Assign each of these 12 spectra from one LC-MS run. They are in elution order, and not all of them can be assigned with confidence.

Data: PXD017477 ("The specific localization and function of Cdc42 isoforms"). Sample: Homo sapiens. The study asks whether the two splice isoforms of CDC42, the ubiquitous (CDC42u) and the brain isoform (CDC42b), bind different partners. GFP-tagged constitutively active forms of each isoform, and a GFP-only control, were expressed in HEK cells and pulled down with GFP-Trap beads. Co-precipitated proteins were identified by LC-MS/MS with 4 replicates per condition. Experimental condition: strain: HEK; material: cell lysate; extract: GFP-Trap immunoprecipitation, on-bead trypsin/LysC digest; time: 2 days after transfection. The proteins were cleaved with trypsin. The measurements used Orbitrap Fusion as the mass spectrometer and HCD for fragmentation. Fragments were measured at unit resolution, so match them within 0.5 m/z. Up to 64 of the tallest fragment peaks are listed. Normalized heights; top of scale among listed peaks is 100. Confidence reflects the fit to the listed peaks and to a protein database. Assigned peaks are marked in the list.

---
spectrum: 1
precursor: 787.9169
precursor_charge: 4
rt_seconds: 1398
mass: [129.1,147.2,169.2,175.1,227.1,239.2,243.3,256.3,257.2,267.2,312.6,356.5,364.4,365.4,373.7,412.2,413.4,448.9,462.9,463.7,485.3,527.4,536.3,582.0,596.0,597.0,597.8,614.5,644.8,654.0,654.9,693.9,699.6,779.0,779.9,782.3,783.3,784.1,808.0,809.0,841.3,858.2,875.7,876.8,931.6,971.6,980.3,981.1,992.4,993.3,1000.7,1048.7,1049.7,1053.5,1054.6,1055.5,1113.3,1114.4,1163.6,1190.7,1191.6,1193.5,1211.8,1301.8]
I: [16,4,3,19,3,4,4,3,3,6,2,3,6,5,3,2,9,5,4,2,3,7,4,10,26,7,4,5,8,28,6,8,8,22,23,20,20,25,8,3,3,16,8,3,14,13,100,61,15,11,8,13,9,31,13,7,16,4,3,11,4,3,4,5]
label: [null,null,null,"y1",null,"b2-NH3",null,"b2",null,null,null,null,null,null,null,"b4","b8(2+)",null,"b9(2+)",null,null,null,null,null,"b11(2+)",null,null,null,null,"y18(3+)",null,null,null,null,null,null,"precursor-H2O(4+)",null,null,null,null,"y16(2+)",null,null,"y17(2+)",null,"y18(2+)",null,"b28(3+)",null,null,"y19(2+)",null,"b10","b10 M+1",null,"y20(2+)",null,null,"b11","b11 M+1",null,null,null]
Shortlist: {"VRGVAMNPVEHPFGGGNHQHIGKPSTIRR": "99%"}

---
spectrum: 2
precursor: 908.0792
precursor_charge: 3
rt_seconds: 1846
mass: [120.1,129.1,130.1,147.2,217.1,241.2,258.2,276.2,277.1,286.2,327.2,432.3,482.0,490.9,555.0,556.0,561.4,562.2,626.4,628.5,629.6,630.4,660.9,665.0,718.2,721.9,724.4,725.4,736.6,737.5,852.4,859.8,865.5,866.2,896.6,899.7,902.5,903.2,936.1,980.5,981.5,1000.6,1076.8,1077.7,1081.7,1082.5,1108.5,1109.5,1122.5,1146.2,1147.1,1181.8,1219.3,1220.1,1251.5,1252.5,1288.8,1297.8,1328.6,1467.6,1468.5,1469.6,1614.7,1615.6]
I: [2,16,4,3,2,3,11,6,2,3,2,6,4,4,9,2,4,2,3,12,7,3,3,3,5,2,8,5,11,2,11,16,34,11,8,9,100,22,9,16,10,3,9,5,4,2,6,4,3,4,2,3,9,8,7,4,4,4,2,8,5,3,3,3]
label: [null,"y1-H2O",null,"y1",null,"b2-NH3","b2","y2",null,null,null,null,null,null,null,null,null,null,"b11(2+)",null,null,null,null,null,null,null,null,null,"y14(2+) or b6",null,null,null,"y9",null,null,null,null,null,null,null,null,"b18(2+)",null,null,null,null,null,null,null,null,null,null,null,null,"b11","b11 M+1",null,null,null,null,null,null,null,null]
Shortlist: {"EKLCYVALDSEQEMAM[+15.9949]AASSSSVEK": "45%", "EKLCYVALDSEQEM[+15.9949]AMAASSSSVEK": "45%"}
The peaks do not settle the modification site.

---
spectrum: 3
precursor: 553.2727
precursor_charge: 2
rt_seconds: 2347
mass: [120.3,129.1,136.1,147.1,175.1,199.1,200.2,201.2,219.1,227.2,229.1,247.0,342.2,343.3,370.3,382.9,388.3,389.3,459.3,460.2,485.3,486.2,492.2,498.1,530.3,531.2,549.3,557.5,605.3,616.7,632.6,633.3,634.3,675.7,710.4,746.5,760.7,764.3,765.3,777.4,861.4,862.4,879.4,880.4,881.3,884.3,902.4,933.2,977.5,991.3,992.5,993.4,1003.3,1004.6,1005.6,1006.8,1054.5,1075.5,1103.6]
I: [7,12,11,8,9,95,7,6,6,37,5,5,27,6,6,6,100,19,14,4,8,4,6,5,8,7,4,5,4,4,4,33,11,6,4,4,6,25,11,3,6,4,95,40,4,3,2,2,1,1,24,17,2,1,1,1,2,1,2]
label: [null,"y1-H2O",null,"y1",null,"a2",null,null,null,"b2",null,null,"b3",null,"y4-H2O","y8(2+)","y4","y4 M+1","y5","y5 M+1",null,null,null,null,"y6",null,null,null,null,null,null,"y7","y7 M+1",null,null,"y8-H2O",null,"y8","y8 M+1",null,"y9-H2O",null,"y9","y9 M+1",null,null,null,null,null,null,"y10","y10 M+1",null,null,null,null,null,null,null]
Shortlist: {"ILDMCAAPGSK": "90%"}

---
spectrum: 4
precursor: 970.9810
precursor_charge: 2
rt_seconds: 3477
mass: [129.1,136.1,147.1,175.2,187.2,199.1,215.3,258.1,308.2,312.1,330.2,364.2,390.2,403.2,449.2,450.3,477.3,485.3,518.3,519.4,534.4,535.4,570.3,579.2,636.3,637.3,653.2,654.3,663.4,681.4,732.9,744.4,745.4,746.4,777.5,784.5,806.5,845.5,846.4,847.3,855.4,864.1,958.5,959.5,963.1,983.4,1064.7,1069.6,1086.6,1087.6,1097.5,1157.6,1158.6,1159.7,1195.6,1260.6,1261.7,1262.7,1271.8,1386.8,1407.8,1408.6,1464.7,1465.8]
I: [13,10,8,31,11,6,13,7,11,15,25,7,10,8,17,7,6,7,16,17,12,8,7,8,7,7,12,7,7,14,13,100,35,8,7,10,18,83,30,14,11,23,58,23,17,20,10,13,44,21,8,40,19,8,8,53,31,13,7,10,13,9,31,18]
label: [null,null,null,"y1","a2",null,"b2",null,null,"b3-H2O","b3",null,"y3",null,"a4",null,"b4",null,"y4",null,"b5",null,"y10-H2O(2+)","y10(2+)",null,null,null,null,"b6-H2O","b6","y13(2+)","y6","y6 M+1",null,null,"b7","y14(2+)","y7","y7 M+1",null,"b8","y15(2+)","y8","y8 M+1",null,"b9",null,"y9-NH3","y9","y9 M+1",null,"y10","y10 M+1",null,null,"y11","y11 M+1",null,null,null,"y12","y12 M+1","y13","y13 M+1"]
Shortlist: {"LTDFGFCAQITPEQSKR": "90%"}

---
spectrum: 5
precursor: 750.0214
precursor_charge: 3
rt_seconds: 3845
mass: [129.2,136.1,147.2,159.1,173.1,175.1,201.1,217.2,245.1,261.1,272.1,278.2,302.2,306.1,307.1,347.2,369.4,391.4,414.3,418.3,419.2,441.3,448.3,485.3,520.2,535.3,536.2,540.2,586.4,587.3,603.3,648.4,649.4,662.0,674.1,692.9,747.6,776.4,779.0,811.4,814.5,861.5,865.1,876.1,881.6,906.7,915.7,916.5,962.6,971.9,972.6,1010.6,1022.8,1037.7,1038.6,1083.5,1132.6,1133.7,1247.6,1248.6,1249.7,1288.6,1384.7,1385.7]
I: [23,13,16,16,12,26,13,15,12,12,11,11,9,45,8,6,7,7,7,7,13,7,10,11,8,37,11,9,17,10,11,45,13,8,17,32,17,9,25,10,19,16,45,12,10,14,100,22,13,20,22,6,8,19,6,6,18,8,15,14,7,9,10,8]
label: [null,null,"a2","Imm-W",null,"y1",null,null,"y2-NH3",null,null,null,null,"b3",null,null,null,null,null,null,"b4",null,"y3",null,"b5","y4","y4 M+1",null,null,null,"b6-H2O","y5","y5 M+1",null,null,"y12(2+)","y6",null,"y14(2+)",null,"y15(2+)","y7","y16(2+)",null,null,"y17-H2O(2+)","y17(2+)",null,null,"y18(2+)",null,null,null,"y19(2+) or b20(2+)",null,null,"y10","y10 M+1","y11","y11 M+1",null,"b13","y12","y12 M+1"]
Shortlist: {"ACMLTTATAHDGDVNVISWSR": "90%"}

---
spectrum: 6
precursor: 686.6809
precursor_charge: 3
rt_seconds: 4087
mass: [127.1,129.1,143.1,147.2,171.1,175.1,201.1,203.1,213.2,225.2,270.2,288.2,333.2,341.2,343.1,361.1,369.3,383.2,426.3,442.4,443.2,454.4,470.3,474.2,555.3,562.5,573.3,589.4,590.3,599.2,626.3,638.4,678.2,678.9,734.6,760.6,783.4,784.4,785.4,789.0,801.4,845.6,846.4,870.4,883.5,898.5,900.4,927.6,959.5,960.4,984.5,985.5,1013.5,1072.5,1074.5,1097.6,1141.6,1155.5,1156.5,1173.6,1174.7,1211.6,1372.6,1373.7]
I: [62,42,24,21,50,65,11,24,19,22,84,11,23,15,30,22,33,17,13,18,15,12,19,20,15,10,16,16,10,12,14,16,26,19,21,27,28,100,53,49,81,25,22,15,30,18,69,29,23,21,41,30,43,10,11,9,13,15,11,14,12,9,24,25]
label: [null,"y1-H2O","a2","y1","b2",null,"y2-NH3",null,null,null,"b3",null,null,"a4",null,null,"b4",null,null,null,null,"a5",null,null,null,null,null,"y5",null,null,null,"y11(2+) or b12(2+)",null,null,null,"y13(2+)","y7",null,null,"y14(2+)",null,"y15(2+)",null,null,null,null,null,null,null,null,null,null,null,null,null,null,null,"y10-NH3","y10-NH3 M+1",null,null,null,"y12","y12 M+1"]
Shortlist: {"GLVVLGFPCNQFGHQENAK": "90%"}

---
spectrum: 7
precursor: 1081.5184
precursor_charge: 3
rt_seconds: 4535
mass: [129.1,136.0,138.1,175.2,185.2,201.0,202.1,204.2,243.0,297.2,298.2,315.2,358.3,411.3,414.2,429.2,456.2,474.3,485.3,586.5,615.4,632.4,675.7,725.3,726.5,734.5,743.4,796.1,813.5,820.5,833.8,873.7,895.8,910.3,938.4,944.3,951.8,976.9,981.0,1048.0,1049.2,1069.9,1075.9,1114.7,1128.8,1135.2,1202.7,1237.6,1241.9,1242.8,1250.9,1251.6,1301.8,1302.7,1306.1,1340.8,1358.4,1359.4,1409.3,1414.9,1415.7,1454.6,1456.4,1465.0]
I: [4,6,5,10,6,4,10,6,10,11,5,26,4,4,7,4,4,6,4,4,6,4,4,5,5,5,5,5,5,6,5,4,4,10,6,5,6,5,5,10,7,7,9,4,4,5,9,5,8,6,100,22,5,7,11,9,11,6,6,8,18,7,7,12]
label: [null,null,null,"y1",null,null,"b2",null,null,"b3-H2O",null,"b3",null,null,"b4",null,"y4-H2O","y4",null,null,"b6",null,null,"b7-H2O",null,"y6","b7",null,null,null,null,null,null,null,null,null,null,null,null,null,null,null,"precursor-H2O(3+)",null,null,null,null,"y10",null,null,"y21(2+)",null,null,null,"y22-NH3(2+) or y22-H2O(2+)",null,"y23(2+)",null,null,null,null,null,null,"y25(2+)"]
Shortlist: {"NSIVNSQPPEKQQAMHLCFENLMEGIER": "90%"}

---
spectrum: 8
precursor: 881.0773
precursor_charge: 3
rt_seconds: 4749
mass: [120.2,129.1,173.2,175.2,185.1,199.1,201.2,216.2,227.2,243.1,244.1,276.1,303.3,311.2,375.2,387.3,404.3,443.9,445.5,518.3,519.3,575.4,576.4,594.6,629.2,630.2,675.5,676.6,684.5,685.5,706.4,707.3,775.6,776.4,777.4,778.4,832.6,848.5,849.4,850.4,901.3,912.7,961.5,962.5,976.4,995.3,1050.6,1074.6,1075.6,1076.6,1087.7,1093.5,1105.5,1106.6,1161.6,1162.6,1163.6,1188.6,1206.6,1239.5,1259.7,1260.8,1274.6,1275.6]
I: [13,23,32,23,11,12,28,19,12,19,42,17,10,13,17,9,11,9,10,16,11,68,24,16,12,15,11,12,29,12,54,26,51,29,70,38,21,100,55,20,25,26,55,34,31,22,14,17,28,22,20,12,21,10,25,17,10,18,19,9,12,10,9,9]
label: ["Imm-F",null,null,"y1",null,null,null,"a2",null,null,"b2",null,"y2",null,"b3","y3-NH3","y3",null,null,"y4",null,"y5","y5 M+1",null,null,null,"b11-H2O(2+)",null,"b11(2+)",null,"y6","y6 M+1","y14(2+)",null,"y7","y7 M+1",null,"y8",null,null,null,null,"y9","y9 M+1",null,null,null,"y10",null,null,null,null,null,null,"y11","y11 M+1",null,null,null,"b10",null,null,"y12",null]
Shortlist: {"NEMNCKEDQFQLSLLAAMGNTQR": "90%"}

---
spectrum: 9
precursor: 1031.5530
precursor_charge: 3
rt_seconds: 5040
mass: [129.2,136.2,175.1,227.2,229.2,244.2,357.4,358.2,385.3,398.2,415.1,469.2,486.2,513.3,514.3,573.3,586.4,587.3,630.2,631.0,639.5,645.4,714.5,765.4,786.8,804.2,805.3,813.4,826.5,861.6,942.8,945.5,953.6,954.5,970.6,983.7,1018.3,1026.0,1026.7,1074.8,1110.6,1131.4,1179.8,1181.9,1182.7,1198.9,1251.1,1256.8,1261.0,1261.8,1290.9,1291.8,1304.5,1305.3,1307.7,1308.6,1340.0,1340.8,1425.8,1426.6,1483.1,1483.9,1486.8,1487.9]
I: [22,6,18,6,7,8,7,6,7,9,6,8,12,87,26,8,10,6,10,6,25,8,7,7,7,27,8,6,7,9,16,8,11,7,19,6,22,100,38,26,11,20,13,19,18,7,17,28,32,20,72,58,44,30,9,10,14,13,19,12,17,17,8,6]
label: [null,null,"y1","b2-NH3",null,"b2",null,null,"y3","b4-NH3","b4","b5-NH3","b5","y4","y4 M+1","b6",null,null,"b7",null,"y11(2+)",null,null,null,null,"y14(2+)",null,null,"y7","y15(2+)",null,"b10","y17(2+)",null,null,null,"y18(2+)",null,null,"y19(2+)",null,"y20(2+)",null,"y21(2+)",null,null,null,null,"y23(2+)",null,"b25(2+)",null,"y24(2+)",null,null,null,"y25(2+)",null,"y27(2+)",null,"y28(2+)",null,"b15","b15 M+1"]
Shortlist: {"KDGNASGTTLLEALDCILPPTRPTDKPLR": "90%"}

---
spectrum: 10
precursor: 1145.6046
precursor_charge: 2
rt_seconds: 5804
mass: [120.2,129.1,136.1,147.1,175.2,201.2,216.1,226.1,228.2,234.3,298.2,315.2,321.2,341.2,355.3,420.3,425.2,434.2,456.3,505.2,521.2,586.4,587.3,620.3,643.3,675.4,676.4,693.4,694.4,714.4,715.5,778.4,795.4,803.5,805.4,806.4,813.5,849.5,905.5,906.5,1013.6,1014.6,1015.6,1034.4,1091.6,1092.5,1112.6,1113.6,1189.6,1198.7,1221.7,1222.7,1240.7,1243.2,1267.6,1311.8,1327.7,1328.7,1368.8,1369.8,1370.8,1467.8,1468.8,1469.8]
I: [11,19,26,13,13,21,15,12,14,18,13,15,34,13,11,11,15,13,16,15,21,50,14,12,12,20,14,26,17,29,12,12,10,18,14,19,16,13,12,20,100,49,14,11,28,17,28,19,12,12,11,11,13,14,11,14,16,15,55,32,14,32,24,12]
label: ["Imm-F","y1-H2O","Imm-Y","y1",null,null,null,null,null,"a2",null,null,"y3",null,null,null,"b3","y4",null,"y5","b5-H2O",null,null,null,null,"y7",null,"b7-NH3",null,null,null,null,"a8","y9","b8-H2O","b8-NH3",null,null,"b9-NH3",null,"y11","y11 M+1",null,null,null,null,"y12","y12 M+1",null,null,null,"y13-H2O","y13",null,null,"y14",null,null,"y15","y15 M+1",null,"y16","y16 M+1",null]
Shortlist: {"NFYGGNGIVGAQVPLGAGIALACK": "90%"}

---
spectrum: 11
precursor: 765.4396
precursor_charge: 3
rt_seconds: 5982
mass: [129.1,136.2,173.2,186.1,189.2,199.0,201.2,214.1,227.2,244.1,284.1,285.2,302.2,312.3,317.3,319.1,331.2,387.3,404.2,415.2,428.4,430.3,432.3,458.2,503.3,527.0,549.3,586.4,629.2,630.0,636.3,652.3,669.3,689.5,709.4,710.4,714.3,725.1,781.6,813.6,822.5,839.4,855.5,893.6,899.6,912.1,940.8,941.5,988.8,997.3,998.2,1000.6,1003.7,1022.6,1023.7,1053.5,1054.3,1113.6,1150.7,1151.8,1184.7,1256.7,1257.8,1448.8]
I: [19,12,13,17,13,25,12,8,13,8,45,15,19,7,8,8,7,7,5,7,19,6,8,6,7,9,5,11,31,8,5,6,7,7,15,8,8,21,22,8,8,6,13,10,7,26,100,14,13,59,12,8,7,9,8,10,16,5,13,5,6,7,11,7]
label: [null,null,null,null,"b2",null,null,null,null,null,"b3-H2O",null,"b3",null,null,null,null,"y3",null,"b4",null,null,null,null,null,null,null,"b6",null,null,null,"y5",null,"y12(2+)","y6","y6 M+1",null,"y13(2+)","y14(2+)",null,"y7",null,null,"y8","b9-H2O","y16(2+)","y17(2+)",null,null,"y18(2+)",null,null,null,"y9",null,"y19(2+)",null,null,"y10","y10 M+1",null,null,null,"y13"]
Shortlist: {"STIIGNFIANLKEALGHQVIR": "99%"}

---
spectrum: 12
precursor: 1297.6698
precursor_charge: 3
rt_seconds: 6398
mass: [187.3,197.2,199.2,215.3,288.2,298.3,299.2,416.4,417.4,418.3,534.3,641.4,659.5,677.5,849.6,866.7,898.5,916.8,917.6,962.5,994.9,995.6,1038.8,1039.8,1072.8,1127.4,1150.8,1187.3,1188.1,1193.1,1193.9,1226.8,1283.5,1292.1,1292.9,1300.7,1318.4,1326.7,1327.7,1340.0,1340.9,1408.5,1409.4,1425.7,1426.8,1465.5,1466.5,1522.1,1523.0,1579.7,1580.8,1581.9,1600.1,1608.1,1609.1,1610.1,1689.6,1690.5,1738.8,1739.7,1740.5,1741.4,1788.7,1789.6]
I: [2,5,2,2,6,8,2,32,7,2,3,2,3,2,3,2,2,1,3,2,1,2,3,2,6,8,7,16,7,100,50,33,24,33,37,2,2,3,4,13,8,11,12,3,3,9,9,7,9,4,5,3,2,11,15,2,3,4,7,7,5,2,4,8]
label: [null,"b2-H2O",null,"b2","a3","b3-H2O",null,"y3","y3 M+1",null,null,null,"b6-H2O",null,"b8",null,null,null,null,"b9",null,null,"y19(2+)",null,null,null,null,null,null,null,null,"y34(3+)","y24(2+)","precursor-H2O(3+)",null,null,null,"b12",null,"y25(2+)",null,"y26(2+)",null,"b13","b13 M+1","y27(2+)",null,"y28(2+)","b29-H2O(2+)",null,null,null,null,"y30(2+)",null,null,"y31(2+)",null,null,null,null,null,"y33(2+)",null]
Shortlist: {"LTTPTYGDLNHLVSATMSGVTTCLRFPGQLNADLRK": "90%"}